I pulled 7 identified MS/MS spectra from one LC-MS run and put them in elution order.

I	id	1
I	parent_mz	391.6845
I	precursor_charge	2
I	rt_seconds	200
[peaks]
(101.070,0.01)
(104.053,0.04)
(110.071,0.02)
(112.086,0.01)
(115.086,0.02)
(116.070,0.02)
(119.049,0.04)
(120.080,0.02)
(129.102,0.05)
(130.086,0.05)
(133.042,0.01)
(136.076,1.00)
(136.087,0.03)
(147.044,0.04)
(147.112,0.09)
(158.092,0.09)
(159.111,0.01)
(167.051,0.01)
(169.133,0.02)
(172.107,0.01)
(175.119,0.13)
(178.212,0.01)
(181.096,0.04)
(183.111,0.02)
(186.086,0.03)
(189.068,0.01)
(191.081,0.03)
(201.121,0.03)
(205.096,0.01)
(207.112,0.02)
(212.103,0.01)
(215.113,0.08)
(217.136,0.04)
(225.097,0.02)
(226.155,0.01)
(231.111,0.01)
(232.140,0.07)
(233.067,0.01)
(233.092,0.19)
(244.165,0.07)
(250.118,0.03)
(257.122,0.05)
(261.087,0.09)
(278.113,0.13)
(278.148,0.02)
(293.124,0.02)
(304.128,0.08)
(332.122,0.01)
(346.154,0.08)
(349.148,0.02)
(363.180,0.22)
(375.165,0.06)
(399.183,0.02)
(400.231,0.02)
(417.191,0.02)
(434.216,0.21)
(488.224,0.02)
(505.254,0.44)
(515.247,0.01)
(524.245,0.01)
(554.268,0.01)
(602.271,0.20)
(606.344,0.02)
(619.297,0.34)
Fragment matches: 104.05 is immonium M; 112.09 is immonium R-NH3; 136.08 is immonium Y; 158.09 is y1-NH3+; 175.12 is y1+; 186.09 is int NA; 189.07 is int MG; 215.11 is y2-NH3+; 232.14 is y2+; 250.12 is a2+; 257.12 is int NAA; 261.09 is b2-NH3+; 278.11 is b2+; 332.12 is b3-NH3+; 346.15 is y3-NH3+; 349.15 is b3+; 363.18 is y3+; 417.19 is y4-NH3+; 434.22 is y4+; 488.22 is y5-NH3+; 505.25 is y5+; 602.27 is y6-NH3+; 619.30 is y6+
Top candidate: YNAAMGR
How sure: near certain, 99%
Backbone bonds with an ion: 6 of 6

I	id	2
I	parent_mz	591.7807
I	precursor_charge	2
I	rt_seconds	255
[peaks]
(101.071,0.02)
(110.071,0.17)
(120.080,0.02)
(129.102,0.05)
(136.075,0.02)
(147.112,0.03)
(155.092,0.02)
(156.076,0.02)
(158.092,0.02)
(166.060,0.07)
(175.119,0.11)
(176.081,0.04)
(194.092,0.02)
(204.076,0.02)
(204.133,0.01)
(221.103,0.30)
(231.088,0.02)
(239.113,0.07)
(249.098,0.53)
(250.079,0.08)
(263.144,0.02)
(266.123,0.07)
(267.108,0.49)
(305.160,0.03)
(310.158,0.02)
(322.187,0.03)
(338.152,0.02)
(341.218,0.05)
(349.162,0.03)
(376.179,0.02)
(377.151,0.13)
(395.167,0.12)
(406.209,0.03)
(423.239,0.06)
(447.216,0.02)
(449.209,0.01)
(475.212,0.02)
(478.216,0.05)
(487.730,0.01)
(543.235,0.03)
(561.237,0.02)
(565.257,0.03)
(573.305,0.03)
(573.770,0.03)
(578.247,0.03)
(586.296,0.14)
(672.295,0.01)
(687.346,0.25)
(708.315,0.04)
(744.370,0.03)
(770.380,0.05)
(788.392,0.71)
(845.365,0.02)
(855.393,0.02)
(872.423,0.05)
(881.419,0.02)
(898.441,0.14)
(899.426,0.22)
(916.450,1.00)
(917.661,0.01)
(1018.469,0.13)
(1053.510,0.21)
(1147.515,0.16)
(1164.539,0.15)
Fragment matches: 101.07 is immonium Q; 110.07 is immonium H; 120.08 is immonium F; 136.08 is immonium Y; 158.09 is y1-NH3+; 175.12 is y1+; 239.11 is a2+; 249.10 is b2-H2O+; 266.12 is int HQ; 267.11 is b2+; 305.16 is y2-NH3+; 322.19 is y2+; 395.17 is b3+; 406.21 is y3-NH3+; 423.24 is y3+; 586.30 is y4+; 687.35 is y5+; 770.38 is y6-H2O+; 788.39 is y6+; 898.44 is y7-H2O+; 899.43 is y7-NH3+; 916.45 is y7+; 1053.51 is y8+
Top candidate: EHQTTYTFR
How sure: near certain, 99%
Backbone bonds with an ion: 8 of 8

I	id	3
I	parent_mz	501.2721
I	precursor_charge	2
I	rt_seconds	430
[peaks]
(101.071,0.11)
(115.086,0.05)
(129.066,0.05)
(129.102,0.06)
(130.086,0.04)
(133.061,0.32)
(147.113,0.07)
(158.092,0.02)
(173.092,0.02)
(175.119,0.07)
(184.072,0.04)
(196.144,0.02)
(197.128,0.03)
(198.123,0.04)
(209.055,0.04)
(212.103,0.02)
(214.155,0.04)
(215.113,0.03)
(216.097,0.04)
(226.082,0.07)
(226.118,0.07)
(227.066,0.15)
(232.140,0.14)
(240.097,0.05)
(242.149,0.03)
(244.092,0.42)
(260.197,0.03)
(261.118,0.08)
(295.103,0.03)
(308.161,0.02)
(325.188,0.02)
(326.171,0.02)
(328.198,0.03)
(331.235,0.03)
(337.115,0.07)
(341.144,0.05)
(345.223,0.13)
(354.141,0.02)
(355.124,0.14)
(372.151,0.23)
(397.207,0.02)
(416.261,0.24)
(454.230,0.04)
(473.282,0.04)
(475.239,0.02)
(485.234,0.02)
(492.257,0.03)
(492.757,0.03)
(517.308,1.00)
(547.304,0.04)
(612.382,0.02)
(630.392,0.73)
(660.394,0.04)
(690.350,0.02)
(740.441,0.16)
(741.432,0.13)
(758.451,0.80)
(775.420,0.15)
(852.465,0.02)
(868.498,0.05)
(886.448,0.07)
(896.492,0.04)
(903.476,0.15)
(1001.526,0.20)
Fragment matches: 101.07 is immonium Q; 158.09 is y1-NH3+; 173.09 is int TA; 175.12 is y1+; 214.16 is int QI-CO; 215.11 is y2-NH3+; 216.10 is a2+; 226.08 is b2-H2O+; 227.07 is b2-NH3+; 232.14 is y2+; 242.15 is int QI; 244.09 is b2+; 328.20 is y3-NH3+; 345.22 is y3+; 354.14 is b3-H2O+; 355.12 is b3-NH3+; 372.15 is b3+; 416.26 is y4+; 485.23 is b4+; 492.76 is precursor-NH3++; 517.31 is y5+; 612.38 is y6-H2O+; 630.39 is y6+; 740.44 is y7-H2O+; 758.45 is y7+; 868.50 is y8-H2O+
Top candidate: DQQITALGR
How sure: near certain, 99%
Backbone bonds with an ion: 7 of 8

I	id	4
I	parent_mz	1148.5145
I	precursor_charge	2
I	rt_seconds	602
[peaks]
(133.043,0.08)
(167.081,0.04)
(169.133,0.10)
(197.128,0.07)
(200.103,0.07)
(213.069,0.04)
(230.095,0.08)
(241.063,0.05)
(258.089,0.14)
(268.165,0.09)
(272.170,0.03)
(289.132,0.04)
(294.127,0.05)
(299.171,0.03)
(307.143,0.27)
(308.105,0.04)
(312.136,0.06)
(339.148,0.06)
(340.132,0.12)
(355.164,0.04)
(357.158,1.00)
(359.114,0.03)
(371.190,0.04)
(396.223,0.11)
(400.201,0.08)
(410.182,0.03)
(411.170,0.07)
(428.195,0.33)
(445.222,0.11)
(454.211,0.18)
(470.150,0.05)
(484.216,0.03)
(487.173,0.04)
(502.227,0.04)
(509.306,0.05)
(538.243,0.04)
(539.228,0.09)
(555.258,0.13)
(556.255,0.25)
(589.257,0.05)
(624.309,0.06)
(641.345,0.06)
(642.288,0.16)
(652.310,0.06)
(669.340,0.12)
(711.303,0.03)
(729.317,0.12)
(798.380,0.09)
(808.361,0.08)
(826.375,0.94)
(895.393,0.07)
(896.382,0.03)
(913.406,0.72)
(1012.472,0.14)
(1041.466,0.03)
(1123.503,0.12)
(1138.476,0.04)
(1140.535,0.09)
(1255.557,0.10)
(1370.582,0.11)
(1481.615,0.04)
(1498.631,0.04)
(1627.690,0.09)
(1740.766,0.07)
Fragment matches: 133.04 is a1+; 169.13 is int PV-CO; 197.13 is int PV; 200.10 is int AQ; 230.10 is a2+; 258.09 is b2+; 268.17 is int PVA; 289.13 is y2-H2O+; 299.17 is int VAQ; 307.14 is y2+; 308.11 is int FC[+57.0215]; 339.15 is b3-H2O+; 357.16 is b3+; 371.19 is int QLE; 396.22 is int PVAQ; 400.20 is a4+; 410.18 is b4-H2O+; 428.20 is b4+; 454.21 is y3+; 487.17 is int QDDQ; 509.31 is int PVAQL; 538.24 is b5-H2O+; 539.23 is b5-NH3+; 555.26 is y4+; 556.26 is b5+; 641.35 is a6+; 642.29 is y5+; 652.31 is b6-NH3+; 669.34 is b6+; 711.30 is y6-H2O+; 729.32 is y6+; 798.38 is b7+; 808.36 is y7-H2O+; 826.38 is y7+; 895.39 is y8-H2O+; 896.38 is y8-NH3+; 913.41 is y8+; 1012.47 is y9+; 1041.47 is b9+; 1123.50 is y10-NH3+; 1138.48 is b10-H2O+; 1140.54 is y10+; 1255.56 is y11+; 1370.58 is y12+; 1481.62 is y13-NH3+; 1498.63 is y13+; 1627.69 is y14+; 1740.77 is y15+
Top candidate: C[+57.0215]PVAQLEQDDQVSPSSTFC[+57.0215]K
How sure: near certain, 99%
Backbone bonds with an ion: 17 of 19

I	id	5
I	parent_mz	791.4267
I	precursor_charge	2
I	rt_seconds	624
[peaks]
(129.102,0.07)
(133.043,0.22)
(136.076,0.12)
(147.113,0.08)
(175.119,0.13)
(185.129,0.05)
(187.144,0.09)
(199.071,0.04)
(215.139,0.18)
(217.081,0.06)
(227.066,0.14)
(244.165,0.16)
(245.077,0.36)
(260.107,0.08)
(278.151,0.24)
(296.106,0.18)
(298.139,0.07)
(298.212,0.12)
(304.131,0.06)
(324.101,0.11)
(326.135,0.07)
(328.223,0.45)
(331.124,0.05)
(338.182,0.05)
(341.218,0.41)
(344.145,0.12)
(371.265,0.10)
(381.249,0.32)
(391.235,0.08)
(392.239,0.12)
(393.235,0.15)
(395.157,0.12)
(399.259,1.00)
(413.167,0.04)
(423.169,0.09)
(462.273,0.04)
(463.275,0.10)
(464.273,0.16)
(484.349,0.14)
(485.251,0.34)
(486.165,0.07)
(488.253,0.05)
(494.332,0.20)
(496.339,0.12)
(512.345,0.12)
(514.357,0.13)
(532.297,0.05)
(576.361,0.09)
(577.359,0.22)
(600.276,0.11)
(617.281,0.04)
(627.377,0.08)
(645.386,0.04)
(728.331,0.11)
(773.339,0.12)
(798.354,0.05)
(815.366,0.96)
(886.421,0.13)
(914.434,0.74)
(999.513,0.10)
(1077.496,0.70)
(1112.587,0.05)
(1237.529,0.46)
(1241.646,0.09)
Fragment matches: 129.10 is y1-H2O+; 133.04 is immonium C(cam); 147.11 is y1+; 244.17 is y2+; 341.22 is y3+; 773.34 is b6+; 886.42 is b7+; 999.51 is b8+; 1112.59 is b9+; 1241.65 is b10+
Top candidate: LSC[+57.0215]FHQLLLEPPK
How sure: very likely, 90%
Backbone bonds with an ion: 7 of 12

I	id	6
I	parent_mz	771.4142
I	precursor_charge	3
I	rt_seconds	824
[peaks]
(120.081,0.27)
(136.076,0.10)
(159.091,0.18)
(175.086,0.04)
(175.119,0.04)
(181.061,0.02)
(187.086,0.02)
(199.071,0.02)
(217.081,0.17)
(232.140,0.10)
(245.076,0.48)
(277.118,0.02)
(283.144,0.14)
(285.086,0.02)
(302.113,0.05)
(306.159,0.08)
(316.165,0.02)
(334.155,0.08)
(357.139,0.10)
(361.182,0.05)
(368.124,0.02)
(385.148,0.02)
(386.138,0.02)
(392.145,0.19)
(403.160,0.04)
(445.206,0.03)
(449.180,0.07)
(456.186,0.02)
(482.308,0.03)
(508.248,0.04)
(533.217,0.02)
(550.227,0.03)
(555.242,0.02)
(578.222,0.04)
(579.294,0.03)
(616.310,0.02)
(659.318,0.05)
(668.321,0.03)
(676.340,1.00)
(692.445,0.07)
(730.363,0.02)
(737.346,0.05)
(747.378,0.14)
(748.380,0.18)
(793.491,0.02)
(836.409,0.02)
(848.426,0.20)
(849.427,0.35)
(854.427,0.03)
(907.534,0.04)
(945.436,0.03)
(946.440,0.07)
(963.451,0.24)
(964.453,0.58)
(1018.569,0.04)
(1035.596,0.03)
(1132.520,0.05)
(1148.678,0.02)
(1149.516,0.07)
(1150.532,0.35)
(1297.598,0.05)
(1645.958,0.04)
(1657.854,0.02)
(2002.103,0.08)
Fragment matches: 120.08 is immonium F; 136.08 is immonium Y; 283.14 is a2+; 482.31 is y4+; 692.45 is y6+; 793.49 is y7+; 907.53 is y8+; 1018.57 is y9-NH3+; 1035.60 is y9+; 1148.68 is y10+; 1645.96 is y15+; 2002.10 is y19+
Top candidate: YFPGSDPTLSVLQNTPIHVVK
How sure: very likely, 90%
Backbone bonds with an ion: 8 of 20

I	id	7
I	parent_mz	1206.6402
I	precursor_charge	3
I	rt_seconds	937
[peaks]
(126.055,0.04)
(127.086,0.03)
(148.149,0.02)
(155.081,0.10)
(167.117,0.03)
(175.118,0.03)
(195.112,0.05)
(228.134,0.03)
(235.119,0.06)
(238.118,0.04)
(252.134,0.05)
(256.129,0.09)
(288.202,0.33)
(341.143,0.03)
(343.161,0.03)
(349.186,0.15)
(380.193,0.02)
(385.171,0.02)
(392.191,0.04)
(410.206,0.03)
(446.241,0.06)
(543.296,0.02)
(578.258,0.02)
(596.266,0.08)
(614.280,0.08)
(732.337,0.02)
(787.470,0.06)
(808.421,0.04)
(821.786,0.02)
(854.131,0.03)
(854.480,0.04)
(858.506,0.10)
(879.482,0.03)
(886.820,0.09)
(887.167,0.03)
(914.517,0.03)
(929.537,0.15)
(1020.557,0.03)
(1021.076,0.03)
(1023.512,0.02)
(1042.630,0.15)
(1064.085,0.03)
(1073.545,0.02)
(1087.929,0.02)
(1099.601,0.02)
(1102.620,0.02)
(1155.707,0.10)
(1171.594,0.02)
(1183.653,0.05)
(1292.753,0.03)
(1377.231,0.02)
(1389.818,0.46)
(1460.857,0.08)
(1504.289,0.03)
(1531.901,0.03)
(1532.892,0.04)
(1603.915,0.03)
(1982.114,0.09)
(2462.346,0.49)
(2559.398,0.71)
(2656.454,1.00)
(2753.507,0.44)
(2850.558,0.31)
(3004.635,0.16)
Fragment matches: 127.09 is int PG-CO; 155.08 is int PG; 167.12 is int PP-CO; 175.12 is y1+; 195.11 is int PP; 235.12 is int PH; 238.12 is int ASP-H2O; 252.13 is int PGP; 256.13 is int ASP; 288.20 is y2+; 341.14 is b4-H2O+; 343.16 is int SPGT; 349.19 is int PGPP; 380.19 is int PGPGA; 410.21 is int PGTPG; 446.24 is int PGPPP; 596.27 is b7-H2O+; 614.28 is b7+; 787.47 is y7+; 858.51 is y8+; 914.52 is y19++; 929.54 is y9+; 1042.63 is y10+; 1155.71 is y11+; 1389.82 is y13+; 1460.86 is y14+; 1531.90 is y15+; 1532.89 is y15+ 13C; 1982.11 is y21+; 2462.35 is y27+; 2559.40 is y28+; 2656.45 is y29+; 2753.51 is y30+; 2850.56 is y31+; 3004.64 is y33+
Top candidate: EAASPGTPGPPPPPPAASGPGPGAAAAPHLLAASILADLR
How sure: very likely, 90%
Backbone bonds with an ion: 18 of 39

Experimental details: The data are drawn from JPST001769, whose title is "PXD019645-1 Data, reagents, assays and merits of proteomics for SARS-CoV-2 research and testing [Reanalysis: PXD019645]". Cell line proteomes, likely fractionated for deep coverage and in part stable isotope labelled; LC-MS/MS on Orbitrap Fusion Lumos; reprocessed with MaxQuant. The peptides result from digestion with trypsin. Mass spectrometer used: Orbitrap Fusion Lumos.